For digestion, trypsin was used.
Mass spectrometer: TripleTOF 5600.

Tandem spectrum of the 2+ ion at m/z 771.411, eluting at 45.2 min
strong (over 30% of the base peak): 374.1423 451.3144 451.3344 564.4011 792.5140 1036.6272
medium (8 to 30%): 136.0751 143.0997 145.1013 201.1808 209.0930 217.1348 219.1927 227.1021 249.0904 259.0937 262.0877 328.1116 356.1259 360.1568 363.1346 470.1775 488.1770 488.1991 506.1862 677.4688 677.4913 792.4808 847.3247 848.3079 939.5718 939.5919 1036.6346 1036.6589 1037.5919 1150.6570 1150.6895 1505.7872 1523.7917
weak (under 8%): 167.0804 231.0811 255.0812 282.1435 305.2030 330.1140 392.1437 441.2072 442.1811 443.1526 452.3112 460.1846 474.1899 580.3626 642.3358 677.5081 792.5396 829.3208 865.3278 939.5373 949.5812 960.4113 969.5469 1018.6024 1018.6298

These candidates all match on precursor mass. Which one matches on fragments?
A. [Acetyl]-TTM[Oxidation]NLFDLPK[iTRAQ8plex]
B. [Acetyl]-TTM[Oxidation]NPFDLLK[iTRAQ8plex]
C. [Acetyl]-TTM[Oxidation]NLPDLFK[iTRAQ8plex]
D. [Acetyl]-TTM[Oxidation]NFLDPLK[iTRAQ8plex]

Choice B ([Acetyl]-TTM[Oxidation]NPFDLLK[iTRAQ8plex]). How many b and y ions does each candidate match? 5 for A, 10 for B, 5 for C and 6 for D.

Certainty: very high
Peak labels: 227.1021: b2-H2O, 374.1423: b3-H2O, 392.1437: b3, 451.3144: y1, 460.1846: int(TM[Oxidation]NP), 488.1770: b4-H2O, 506.1862: b4, 564.4011: y2, 677.4913: y3, 792.5140: y4, 847.3247: b7-H2O, 848.3079: b7-NH3, 865.3278: b7, 939.5718: y5, 960.4113: b8-H2O, 1018.6298: y6-H2O, 1036.6346: y6, 1150.6895: y7